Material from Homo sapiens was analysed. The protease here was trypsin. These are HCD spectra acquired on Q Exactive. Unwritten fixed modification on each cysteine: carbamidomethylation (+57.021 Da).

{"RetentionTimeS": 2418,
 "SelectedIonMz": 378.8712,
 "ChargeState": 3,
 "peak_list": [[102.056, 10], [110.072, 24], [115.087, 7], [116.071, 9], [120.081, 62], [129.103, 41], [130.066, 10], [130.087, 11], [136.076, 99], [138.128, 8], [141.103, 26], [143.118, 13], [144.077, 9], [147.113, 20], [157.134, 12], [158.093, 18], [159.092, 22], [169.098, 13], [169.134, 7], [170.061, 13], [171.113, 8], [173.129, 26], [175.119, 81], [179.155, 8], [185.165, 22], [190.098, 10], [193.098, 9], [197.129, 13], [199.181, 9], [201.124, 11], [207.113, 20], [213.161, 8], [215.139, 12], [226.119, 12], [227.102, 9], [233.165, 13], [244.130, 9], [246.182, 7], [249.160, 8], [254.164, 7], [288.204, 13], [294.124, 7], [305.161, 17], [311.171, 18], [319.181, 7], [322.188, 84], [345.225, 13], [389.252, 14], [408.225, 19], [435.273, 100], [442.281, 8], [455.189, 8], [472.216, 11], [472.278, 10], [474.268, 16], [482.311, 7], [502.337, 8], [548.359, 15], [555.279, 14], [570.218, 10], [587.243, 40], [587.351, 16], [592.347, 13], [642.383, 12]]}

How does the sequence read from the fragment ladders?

With a charge of 3+, the precursor at m/z 378.8712 amounts to 1133.592 Da as a neutral molecule.

The y series is read from the C-terminus and starts from water plus a proton (19.018):
y1 175.119: +156.101 = R
y2 322.188: +147.069 = F
y3 435.273: +113.085 = L/I
y4 548.359: +113.086 = L/I
From the final y ion to the whole peptide (MH+): 586.24 = an open gap

From a start of one proton (1.007), the b ions read from the N-terminal end:
b2 244.130: +243.123 = a gap consistent with D + K, or R + S
b4 472.216: +228.086 = a gap consistent with M + P, or N + N
b5 587.243: +115.027 = D

Result: [gap 243.123][gap 228.086]DLLFR, incomplete where a mass is shown. L is written for L/I.

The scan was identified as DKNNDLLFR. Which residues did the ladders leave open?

243.123 = DK (calculated 243.122)
228.086 = NN (calculated 228.086)
Peptide mass: 1133.583 Da (calculated).

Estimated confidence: very high
Fragment ions: {"175.119": "y1", "322.188": "y2", "435.273": "y3", "548.359": "y4", "244.130": "b2", "472.216": "b4", "587.243": "b5", "294.124": "b5 2+", "158.093": "y1-NH3", "305.161": "y2-NH3", "226.119": "b2-H2O", "227.102": "b2-NH3", "455.189": "b4-NH3", "570.218": "b5-NH3", "120.081": "F immonium"}